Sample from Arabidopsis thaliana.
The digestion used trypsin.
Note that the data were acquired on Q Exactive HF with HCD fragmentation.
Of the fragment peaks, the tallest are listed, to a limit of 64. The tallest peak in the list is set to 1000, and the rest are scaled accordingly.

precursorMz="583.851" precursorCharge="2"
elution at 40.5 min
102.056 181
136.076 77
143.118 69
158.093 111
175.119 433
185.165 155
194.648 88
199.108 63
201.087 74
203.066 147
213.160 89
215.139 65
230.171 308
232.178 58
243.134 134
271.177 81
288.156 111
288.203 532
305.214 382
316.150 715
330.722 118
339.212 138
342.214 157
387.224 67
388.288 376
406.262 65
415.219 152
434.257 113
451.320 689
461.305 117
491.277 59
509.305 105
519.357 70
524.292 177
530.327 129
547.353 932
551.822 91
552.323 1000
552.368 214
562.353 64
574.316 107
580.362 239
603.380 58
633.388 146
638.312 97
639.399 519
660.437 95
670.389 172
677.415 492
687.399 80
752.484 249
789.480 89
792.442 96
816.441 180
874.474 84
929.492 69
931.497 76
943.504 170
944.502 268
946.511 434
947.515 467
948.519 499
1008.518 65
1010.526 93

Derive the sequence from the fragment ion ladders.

The 2+ precursor at m/z 583.851 corresponds to a neutral mass of 1165.687 Da.

y series (read from the C-terminus; start 19.018, water plus a proton):
y1 451.320: +432.302 = K(+304.21)
y2 552.368: +101.048 = T
y3 639.399: +87.031 = S
y4 752.484: +113.085 = L/I
Gap from the last y ion to MH+: 414.21 = an unassigned stretch

b ladder, read from the N-terminal end, beginning with a proton (1.007):
b2 203.066: +202.059 = a gap (could be A + M, or D + S, in either order)
b3 316.150: +113.084 = L/I
b4 415.219: +99.069 = V

These singly charged ions give only part of the sequence: [202.059 Da]LVLSTK(tmtpro). L stands for leucine or isoleucine, which have the same mass.

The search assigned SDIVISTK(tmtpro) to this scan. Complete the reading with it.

- SD: calculated 202.059, observed 202.059
The peptide's calculated mass is 1165.688 Da.

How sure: 0.99
Peak annotations:
ion	m/z
b3	316.150
y1	451.320
y3	639.399
cleaved tag	305.214
y4	752.484
y2	552.368
b4	415.219
b2	203.066
a3	288.156
a4	387.224